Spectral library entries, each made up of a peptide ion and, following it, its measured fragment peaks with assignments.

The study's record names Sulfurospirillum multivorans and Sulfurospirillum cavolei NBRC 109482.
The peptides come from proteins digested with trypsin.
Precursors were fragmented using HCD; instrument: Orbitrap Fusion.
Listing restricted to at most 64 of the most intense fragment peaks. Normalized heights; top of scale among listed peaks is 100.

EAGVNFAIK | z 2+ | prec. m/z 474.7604
129.066=3 "internal-AG";129.102=92 "y1-H2O"
130.086=23 "y1-NH3";136.076=10
143.118=5;147.113=47 "y1"
155.082=45;157.097=11 "internal-GV"
157.134=4;173.092=39 "a2"
173.453=3;175.119=4
183.077=40 "b2-H2O";185.165=5
187.144=3;200.140=5
201.087=8 "b2";212.103=7
214.119=4 "internal-VN";219.113=4 "internal-FA"
223.108=3;228.134=2 "internal-AGV"
234.124=6 "internal-NF-CO";242.187=4 "y2-H2O"
258.109=3 "b3";260.197=29 "y2"
261.087=2;262.119=26 "internal-NF"
271.140=11 "internal-GVN";293.161=3
311.172=47;316.129=3
331.234=27 "y3";333.156=41 "internal-NFA"
339.167=12 "b4-H2O";361.187=2 "internal-VNF"
373.151=2;390.178=3
390.214=3;408.188=2
418.209=4 "internal-GVNF";432.224=3 "internal-VNFA"
444.225=6;446.240=6 "internal-NFAI"
453.210=9 "b5-H2O";461.251=4
472.220=6;478.303=29 "y4"
489.246=10;557.309=4
574.336=3;575.320=16 "y5-NH3"
585.304=2;592.346=100 "y5"
600.279=21 "b6-H2O";602.331=4
603.314=6;681.358=2
691.415=11 "y6";731.410=3 "y7-NH3"
736.331=7;748.437=52 "y7"
777.358=3;819.474=8 "y8"
Match probability: 99%

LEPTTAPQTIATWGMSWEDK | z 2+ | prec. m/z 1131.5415
129.102=7 "y1-H2O";147.113=8 "y1"
171.113=14 "internal-PT-CO";173.455=8
181.097=12 "internal-PT-H2O";199.108=27 "internal-PT"
215.139=22 "a2";226.119=18 "internal-PQ"
243.134=24 "b2";256.129=6
262.140=15 "y2";264.134=26
268.165=6;282.145=58 "internal-PTT-H2O"
300.155=26 "internal-PTT";309.156=11 "internal-PQT-H2O"
317.182=8;325.187=7 "internal-QTI-H2O"
327.166=27 "internal-PQT";335.171=7
343.197=15 "internal-QTI";353.182=50
371.192=54 "internal-PTTA";373.171=7 "y3-H2O"
375.166=6;391.182=10 "y3"
393.177=12;397.208=8
411.187=6;422.240=8
440.250=12 "internal-PQTI";464.214=15
482.225=12;484.276=13
493.277=6;500.235=9
511.288=11 "internal-PQTIA";524.272=10 "b5-H2O"
567.314=7;577.262=14 "y4"
577.299=14;585.325=12 "a6"
594.325=8;595.309=39 "b6-H2O"
613.319=40 "b6";664.294=25 "y5"
679.341=6;792.426=7
795.335=9 "y6";810.437=8
816.380=8 "y14-H2O++";825.386=34 "y14++"
852.356=51 "y7";1001.474=6 "y18-H2O++"
1001.975=10 "y18-H2O++ isotope";1010.478=54 "y18++"
1038.436=32 "y8";1139.483=32 "y9"
1210.520=61 "y10";1259.666=6
1323.604=17 "y11";1424.652=16 "y12"
1649.763=100 "y14";1720.799=10 "y15"
Match probability: 99%

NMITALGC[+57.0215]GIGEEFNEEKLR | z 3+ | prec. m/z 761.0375
120.081=7 "Imm-F";129.102=8
136.076=9;153.066=8
170.092=62;173.092=9 "internal-TA"
175.119=20 "y1";185.092=8
187.144=7 "internal-IT-CO";197.129=7 "internal-IT-H2O"
199.181=43;213.087=35
215.139=13 "internal-IT";218.059=7 "internal-GC[+57.0215]"
218.096=75 "a2";227.176=12
246.091=74 "b2";268.166=11 "internal-ITA-H2O"
275.081=12 "internal-GC[+57.0215]G";284.124=38
286.176=9 "internal-ITA";288.203=11 "y2"
331.143=7 "internal-LGC[+57.0215]";342.148=7 "b3-NH3"
353.146=15;359.175=47 "b3"
371.156=21;381.177=8
388.165=9 "internal-LGC[+57.0215]G";416.298=10 "y3"
442.212=7 "b4-H2O";442.230=9
452.214=17;470.225=10
507.268=26;513.250=9 "b5-H2O"
545.341=9 "y4";620.353=19
625.805=13 "y10++";638.328=9
647.334=84;710.858=13 "y12++"
767.421=17;788.430=13 "y6"
790.874=18 "y13++";819.384=66 "y14++"
824.443=100;875.926=49 "y15++"
911.445=30 "y16++";923.511=29
935.496=21 "y7";952.964=7 "y17-H2O++"
961.969=69 "y17++";1010.545=29
1018.511=32 "y18++";1064.538=21 "y8"
1081.580=29;1193.581=12 "y9"
1196.608=17;1250.603=72 "y10"
1293.661=47;1363.687=7 "y11"
1420.709=18 "y12";1637.761=9 "y14"
Match probability: 99%